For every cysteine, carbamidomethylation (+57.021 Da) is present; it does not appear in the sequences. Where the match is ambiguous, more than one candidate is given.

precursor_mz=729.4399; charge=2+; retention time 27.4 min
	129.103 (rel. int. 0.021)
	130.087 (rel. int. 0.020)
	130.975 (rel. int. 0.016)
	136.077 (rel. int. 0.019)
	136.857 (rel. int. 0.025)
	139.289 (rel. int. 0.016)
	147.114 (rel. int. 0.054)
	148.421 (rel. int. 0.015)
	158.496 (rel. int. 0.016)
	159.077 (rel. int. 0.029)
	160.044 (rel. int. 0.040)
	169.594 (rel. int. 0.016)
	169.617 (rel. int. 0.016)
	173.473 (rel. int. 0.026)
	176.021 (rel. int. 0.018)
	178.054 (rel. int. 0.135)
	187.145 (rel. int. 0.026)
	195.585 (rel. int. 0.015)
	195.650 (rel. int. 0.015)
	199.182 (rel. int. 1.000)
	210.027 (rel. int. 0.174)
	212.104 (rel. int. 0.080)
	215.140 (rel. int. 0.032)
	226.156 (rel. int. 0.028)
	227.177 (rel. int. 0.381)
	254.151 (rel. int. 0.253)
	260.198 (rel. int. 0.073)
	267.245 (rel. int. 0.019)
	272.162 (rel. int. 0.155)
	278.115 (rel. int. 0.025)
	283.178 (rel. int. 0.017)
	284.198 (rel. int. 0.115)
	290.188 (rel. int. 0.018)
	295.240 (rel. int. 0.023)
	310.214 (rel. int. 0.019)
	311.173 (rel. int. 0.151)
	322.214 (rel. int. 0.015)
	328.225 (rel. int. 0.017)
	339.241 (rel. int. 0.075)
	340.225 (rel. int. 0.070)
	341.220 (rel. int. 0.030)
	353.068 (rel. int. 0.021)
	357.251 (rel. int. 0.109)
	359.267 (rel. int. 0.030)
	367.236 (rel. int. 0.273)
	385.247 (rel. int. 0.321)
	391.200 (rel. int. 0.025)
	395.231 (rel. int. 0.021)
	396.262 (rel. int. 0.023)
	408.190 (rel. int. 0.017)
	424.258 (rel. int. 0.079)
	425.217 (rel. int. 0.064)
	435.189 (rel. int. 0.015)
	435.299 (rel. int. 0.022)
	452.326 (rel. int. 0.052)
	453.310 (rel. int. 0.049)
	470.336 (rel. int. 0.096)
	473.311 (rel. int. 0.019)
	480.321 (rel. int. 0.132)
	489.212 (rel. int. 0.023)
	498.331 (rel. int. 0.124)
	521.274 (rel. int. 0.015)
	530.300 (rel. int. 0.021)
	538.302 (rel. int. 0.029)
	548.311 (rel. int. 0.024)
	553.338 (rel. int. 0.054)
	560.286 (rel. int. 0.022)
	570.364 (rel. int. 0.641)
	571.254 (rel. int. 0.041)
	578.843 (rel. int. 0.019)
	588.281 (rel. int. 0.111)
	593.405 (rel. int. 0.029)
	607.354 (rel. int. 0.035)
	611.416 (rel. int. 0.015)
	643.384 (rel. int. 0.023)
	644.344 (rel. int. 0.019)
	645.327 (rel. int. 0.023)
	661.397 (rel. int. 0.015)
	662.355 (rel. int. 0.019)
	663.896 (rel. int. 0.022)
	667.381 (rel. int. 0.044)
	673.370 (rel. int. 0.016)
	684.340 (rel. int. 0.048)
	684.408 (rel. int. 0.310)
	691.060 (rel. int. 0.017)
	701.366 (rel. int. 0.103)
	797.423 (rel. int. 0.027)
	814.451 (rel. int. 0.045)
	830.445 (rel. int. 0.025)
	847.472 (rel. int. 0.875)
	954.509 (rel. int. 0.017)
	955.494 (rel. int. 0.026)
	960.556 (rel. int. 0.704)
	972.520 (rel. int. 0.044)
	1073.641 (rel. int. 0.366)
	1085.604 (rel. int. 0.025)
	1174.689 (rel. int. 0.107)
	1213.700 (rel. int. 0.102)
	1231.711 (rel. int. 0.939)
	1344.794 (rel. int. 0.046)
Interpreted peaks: 129.103 is y1-H2O | 130.087 is y1-NH3 | 136.077 is immonium Y | 147.114 is y1 | 159.077 is int(GT) | 187.145 is int(TL-CO) | 199.182 is a2 | 212.104 is int(NP) | 215.140 is int(TL) | 227.177 is b2 | 254.151 is int(IGT-H2O) | 260.198 is y2 | 272.162 is int(IGT) | 278.115 is int(YN) | 284.198 is b3 | 310.214 is int(TLI-H2O) | 311.173 is int(PNV) | 328.225 is int(TLI) | 357.251 is a4 | 359.267 is y3 | 367.236 is b4-H2O | 385.247 is b4 | 391.200 is int(IYN) | 424.258 is int(PNVI) | 425.217 is int(NPNV) | 470.336 is a5 | 473.311 is y4 | 480.321 is b5-H2O | 489.212 is int(YNPN) | 498.331 is b5 | 553.338 is y5-NH3 | 570.364 is y5 | 578.843 is y10-H2O++ | 593.405 is b6-H2O | 607.354 is y11-H2O++ | 611.416 is b6 | 663.896 is y12-H2O++ | 667.381 is y6-NH3 | 684.408 is y6 | 830.445 is y7-NH3 | 847.472 is y7 | 960.556 is y8 | 1073.641 is y9 | 1174.689 is y10 | 1213.700 is y11-H2O | 1231.711 is y11 | 1344.794 is y12
Best candidate: IIGTLIYNPNVIK
ID confidence: secure
Alternative assignments: n/a
Modifications: none
Chemical formula: C69H116N16O18
Intensity explained: 82%
Backbone bonds with an ion: 12 of 12
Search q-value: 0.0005
Protein match: Threonine synthase (thrC, Q1PUL7)
Position in protein: 173-185
Organism: Kuenenia stuttgartiensis
Precursor neutral mass: 1456.865 Da

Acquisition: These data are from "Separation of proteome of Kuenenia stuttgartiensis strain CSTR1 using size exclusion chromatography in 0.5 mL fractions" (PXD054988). Origin (species): Candidatus Kuenenia stuttgartensis. The sample: run type: fraction series; strain: CSTR1; material: cell extract; extract: size exclusion fraction F17 (0.5 mL); fraction: F17. Proteolysis: trypsin. Acquired on Orbitrap Fusion with HCD.